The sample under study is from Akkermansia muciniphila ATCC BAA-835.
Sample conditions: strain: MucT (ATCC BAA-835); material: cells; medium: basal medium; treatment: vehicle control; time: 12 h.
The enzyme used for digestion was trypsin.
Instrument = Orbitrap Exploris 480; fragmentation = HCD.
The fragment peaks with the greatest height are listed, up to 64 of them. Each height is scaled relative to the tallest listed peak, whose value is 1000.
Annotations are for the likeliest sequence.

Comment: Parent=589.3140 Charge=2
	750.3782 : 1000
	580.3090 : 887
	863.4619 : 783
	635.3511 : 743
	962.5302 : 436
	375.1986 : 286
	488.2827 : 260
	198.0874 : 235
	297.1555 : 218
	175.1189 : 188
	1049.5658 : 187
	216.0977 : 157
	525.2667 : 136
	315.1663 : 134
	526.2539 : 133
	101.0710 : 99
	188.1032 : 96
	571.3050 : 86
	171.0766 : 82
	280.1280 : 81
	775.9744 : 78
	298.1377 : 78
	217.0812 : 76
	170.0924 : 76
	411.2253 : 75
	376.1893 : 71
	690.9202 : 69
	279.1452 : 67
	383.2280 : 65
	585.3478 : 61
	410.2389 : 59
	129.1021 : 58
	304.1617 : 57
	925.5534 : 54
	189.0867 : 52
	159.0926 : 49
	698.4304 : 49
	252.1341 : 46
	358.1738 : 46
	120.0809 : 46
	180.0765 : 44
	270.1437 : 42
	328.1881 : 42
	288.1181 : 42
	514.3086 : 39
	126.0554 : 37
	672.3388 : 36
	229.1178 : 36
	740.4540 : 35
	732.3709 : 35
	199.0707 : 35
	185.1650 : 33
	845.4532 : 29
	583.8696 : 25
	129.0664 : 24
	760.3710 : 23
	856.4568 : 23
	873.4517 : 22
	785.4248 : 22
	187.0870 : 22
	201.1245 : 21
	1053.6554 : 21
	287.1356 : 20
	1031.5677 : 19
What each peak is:
175.1189 → y1 +R
304.1617 → y2 +E
375.1986 → y3 +A
488.2827 → y4 +I
635.3511 → y5 +F
750.3782 → y6 +D
863.4619 → y7 +L
962.5302 → y8 +V
1049.5658 → y9 +S
216.0977 → b2 +QS
315.1663 → b3 +V
287.1356 → y2-NH3
358.1738 → y3-NH3
732.3709 → y6-H2O
845.4532 → y7-H2O
198.0874 → b2-H2O
199.0707 → b2-NH3
297.1555 → b3-H2O
298.1377 → b3-NH3
410.2389 → b4-H2O
411.2253 → b4-NH3
525.2667 → b5-H2O
526.2539 → b5-NH3
672.3388 → b6-H2O
785.4248 → b7-H2O
856.4568 → b8-H2O
101.0710 → a1
188.1032 → a2
580.3090 → precursor-H2O++
201.1245 → int LD-CO
229.1178 → int LD
328.1881 → int VLD
376.1893 → int LDF
120.0809 → imm(F)
Proposed sequence: QSVLDFIAER
Probability: 99%
Modifications: none | Elemental formula: C52H84N14O17 | Precursor error: -0.4 ppm | Share of listed intensity explained: 82% | Species: Akkermansia muciniphila | Order taken from the database: none
Further peaks fit a co-eluting peptide: SEAVDVLKNILAGKGPR, 3+, precursor 589.68. Ions: b2 217.0812, b3 288.1181, y5 514.3086, y6 585.3478, y7 698.4304, y9 925.5534, y10 1053.6554